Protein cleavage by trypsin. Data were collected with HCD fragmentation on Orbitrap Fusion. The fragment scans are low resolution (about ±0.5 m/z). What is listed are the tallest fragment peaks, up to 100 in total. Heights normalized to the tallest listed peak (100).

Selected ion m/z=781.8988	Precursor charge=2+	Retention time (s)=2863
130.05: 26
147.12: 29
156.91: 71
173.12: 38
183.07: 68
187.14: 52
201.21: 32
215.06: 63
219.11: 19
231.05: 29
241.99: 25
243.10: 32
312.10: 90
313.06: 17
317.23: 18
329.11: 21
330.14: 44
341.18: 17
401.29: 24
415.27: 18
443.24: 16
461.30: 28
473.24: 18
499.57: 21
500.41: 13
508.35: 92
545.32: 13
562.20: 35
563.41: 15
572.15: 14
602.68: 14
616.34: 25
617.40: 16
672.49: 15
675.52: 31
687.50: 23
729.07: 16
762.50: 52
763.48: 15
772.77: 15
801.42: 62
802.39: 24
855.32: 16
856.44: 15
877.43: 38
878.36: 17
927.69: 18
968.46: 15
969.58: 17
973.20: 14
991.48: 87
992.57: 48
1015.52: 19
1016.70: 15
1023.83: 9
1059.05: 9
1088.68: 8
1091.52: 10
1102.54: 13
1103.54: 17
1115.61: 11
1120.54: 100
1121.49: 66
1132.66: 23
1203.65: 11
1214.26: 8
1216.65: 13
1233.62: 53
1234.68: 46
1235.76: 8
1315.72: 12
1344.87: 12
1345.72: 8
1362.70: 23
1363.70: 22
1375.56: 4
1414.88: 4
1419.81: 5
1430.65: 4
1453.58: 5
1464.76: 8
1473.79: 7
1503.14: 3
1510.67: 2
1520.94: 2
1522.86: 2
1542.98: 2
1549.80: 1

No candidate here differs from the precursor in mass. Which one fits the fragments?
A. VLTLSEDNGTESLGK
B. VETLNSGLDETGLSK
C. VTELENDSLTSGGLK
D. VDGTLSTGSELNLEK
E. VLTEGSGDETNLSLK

C; VTELENDSLTSGGLK.

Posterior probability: 99%
Matched peaks: 147.12 y1; 317.23 y3; 461.30 y5; 562.20 y6; 675.52 y7; 762.50 y8; 877.43 y9; 991.48 y10; 1120.54 y11; 1233.62 y12; 1362.70 y13; 201.21 b2; 330.14 b3; 443.24 b4; 572.15 b5; 801.42 b7; 1102.54 b10; 130.05 y1-NH3; 545.32 y6-NH3; 1103.54 y11-NH3; 1216.65 y12-NH3; 183.07 b2-H2O; 312.10 b3-H2O; 173.12 a2; 415.27 a4; 772.77 precursor-H2O²⁺; 763.48 y8 isotope; 802.39 b7 isotope; 878.36 y9 isotope; 992.57 y10 isotope; 1121.49 y11 isotope; 1234.68 y12 isotope; 1363.70 y13 isotope